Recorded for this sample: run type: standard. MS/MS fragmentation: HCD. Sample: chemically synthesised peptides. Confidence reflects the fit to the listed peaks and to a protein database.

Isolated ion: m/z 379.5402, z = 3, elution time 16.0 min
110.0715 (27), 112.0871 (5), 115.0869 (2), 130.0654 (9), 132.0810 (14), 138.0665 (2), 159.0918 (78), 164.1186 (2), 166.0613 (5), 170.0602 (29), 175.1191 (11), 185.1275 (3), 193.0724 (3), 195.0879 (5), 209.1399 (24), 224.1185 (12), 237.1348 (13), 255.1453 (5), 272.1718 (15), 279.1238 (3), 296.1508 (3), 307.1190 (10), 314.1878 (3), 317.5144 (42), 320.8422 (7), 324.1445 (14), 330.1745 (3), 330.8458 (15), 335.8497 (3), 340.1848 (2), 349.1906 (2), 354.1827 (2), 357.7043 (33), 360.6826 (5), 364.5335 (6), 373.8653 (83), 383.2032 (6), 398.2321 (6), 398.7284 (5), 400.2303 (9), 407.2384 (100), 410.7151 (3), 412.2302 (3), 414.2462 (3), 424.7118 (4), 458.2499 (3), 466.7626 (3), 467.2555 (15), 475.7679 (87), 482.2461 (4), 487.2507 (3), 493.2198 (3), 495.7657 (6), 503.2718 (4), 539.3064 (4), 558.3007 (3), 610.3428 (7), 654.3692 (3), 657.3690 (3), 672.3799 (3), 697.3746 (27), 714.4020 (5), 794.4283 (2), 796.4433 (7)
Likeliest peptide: WHVSARQPR
Reliability: 99%
Other possibilities: none found
Precursor mass error: -1.0 ppm; Share of listed intensity explained: 78%; Cleavages seen: 7 of 8
Assignments:
m/z 110.0715: Imm-H
m/z 112.0871: Imm-R-NH3
m/z 159.0918: Imm-W
m/z 175.1191: y1
m/z 209.1399: internal HV-CO
m/z 237.1348: internal HV
m/z 255.1453: y2-NH3
m/z 272.1718: y2
m/z 296.1508: a2
m/z 314.1878: y5^2+
m/z 317.5144: y8^3+
m/z 324.1445: b2
m/z 349.1906: y6-NH3^2+
m/z 357.7043: y6^2+
m/z 360.6826: b6-NH3^2+
m/z 373.8653: prec-NH3^3+
m/z 383.2032: y3-NH3
m/z 398.2321: y7-H2O^2+
m/z 398.7284: y7-NH3^2+
m/z 400.2303: y3
m/z 407.2384: y7^2+
m/z 414.2462: internal VSAR
m/z 424.7118: b7-NH3^2+
m/z 466.7626: y8-H2O^2+
m/z 467.2555: y8-NH3^2+
m/z 475.7679: y8^2+
m/z 539.3064: y4-NH3
m/z 610.3428: y5-NH3
m/z 697.3746: y6-NH3
m/z 714.4020: y6
m/z 796.4433: y7-NH3